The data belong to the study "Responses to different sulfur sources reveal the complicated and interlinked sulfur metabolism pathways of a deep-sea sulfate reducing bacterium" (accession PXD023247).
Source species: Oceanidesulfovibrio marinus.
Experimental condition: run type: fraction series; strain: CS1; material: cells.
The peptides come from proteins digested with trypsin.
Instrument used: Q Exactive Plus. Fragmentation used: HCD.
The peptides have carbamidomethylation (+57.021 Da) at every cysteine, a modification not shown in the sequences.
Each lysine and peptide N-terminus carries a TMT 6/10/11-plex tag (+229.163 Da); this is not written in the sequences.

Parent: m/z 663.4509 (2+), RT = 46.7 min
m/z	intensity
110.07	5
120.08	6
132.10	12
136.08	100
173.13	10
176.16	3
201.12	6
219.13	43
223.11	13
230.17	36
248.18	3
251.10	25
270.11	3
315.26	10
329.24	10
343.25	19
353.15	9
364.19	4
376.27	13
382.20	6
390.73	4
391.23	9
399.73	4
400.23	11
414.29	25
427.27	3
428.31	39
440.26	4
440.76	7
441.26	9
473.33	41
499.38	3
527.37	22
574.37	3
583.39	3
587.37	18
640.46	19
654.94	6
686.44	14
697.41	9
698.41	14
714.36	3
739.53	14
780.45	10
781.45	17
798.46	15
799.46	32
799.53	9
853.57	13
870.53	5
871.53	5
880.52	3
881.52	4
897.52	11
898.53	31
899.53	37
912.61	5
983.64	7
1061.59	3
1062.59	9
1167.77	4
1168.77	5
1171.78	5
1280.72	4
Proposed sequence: LAILVNPK 99%
Error: +1.8 ppm; Share of listed intensity explained: 32%; Bonds covered: 7 of 7; Organism: Oceanidesulfovibrio marinus; Neutral mass: 1324.887 Da; Order not shown by the fragments: none
Labelled peaks:
tag ion	230.17
a1	315.26
b1	343.25
y1	376.27
b2	414.29
y2	473.33
a3	499.38
b3	527.37
y3	587.37
b4	640.46
p-NH3^2	654.94
y4	686.44
b5	739.53
y5	799.53
b6	853.57
y6	912.61
y7	983.64